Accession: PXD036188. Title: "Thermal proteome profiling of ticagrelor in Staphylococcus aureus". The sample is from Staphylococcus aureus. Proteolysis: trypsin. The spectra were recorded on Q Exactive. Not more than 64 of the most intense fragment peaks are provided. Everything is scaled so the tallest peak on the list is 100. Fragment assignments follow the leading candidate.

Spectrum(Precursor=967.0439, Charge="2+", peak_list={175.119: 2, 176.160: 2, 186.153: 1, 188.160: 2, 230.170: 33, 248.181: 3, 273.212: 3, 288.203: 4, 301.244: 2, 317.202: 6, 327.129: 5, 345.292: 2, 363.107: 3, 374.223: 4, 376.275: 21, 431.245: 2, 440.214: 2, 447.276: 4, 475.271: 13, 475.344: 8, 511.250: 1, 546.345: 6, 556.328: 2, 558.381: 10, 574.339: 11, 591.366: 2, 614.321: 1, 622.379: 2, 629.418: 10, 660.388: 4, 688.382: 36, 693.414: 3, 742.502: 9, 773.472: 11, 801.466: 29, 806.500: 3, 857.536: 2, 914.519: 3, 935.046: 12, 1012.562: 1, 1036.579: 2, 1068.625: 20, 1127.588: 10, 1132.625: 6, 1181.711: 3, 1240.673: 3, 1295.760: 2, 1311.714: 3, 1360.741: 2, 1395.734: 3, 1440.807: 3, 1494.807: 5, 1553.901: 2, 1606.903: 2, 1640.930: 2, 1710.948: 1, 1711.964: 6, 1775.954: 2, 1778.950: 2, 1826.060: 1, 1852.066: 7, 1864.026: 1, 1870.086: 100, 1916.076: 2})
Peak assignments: 376.275: y1, 475.344: y2, 622.379: y3, 693.414: y4, 806.500: y5, 1132.625: y8, 317.202: b1, 374.223: b2, 475.271: b3, 574.339: b4, 688.382: b5, 801.466: b6, 1012.562: b8, 1127.588: b9, 1240.673: b10, 1311.714: b11, 558.381: y3-CH4SO, 629.418: y4-CH4SO, 742.502: y5-CH4SO, 1068.625: y8-CH4SO, 1181.711: y9-CH4SO, 1295.760: y10-CH4SO, 1440.807: y11-H2O, 556.328: b4-H2O, 447.276: a3, 546.345: a4, 660.388: a5, 773.472: a6, 935.046: parent-CH4SO++, 327.129: internal PND, 440.214: internal LPND, 511.250: internal PNDIA, 230.170: intact tag
Peptide call: (+229.16)-SGTVNLPNDIAM(+15.99)VK(+229.16)
Probability correct: 99%
Chemical formula: C78[13C]8H147N19[15N]2O26S
Theoretical neutral mass: 1932.0756 Da
Mass error: -1.2 ppm
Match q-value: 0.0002
Observed mass: 1932.073 Da
Order taken from the database: P7-N8